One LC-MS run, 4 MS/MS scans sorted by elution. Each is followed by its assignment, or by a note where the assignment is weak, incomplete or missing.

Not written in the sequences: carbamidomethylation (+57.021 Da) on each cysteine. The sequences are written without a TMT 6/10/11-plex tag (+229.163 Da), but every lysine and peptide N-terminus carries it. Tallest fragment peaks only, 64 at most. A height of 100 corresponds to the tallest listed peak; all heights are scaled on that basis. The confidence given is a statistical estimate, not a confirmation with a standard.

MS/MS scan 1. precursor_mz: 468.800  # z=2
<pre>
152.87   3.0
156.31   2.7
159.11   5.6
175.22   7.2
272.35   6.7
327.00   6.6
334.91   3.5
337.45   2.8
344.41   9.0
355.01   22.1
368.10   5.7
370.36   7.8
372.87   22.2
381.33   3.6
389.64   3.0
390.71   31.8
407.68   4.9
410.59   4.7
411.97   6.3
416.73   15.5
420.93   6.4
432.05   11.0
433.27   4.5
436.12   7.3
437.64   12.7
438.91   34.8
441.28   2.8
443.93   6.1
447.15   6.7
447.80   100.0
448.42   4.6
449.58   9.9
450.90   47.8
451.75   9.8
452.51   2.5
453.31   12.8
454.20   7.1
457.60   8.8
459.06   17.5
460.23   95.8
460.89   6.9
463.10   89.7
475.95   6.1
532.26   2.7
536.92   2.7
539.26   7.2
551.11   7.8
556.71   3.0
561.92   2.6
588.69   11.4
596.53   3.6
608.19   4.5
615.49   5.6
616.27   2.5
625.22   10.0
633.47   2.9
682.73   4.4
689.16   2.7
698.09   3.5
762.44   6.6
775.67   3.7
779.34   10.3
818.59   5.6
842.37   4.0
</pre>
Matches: none found

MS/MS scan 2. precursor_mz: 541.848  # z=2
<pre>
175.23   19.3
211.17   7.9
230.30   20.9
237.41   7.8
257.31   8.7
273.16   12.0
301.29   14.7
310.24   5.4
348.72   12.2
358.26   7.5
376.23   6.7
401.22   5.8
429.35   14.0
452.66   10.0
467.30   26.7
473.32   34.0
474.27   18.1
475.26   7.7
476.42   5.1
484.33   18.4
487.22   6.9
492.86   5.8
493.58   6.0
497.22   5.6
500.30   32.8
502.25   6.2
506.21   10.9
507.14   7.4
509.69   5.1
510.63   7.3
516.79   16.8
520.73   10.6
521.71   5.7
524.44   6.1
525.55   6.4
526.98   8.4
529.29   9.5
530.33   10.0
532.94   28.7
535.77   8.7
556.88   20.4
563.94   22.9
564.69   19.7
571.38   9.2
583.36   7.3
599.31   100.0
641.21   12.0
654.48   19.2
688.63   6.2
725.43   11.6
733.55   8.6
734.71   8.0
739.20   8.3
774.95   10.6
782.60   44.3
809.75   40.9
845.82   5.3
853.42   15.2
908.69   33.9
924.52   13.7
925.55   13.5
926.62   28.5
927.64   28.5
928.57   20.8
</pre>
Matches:
1. AGAVAPLVR (75%)
2. AGAAVPLVR (5%)
3. anything else (20%)
Identified fragments for the first candidate: 175.23 y1; 301.29 b1; 358.26 b2; 401.22 a3; 429.35 b3; 484.33 y4; 532.94 parent-H2O^2; 599.31 b5; 654.48 y6; 725.43 y7; 782.60 y8; 809.75 b7; 908.69 b8

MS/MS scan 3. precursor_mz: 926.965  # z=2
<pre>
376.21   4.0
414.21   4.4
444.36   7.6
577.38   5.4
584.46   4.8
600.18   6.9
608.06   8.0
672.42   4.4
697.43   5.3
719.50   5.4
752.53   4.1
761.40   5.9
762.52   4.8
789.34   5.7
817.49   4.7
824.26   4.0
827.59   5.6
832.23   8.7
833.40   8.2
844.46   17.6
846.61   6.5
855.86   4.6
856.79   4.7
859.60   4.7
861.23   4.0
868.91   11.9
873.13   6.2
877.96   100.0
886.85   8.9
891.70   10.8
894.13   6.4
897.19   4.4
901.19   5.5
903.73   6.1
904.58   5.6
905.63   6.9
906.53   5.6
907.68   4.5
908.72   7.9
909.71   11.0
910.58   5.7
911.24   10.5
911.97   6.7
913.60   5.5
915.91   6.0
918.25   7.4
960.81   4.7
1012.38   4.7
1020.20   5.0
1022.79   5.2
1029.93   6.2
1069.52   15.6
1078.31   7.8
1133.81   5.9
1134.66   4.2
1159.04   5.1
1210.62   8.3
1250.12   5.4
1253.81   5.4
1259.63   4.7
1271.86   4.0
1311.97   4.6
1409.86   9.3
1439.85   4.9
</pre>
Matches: unidentified

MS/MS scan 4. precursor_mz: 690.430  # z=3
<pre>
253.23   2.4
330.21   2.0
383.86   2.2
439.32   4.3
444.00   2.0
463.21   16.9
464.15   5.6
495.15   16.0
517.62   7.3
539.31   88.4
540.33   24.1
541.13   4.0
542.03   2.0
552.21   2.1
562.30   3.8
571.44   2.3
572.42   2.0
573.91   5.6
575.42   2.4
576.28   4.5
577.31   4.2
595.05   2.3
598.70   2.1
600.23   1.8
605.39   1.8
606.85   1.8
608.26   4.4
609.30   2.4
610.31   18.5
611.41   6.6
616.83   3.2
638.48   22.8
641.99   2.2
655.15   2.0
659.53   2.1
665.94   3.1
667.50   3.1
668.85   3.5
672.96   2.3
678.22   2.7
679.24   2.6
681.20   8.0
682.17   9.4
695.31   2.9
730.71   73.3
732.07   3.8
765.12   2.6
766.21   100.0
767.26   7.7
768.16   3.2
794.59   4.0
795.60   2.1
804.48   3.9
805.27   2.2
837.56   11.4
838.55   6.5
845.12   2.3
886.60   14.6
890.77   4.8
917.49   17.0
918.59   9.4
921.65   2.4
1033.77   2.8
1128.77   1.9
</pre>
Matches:
1. AVAPVVAPVLEIAAPPGLR (90%)
Source protein: Uncharacterized protein (PAPYR_2459, A0ABQ8UPB6) | Organism: Paratrimastix pyriformis
Identified fragments: 539.31 y5; 540.33 y5 13C; 573.91 b10^2; 610.31 y6; 611.41 y6 13C; 616.83 y12^2; 638.48 b11^2; 667.50 b5; 681.20 y7; 730.71 b13^2; 766.21 b14^2; 794.59 y8; 795.60 y8 13C; 837.56 b7; 838.55 b7 13C; 917.49 b8-NH3; 918.59 b8-NH3 13C; 1033.77 b9

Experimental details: Species of origin: Paratrimastix pyriformis. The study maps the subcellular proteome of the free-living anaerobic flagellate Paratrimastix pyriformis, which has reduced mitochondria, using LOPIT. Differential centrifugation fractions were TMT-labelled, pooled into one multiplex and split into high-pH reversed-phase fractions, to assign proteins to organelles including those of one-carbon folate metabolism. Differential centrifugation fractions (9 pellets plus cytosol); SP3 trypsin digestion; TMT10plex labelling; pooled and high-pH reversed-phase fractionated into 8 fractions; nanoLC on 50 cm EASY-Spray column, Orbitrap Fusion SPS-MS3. Cleaved with trypsin. Recorded with CID fragmentation (instrument: Orbitrap Fusion). Fragments were measured at unit resolution, so match them within 0.5 m/z.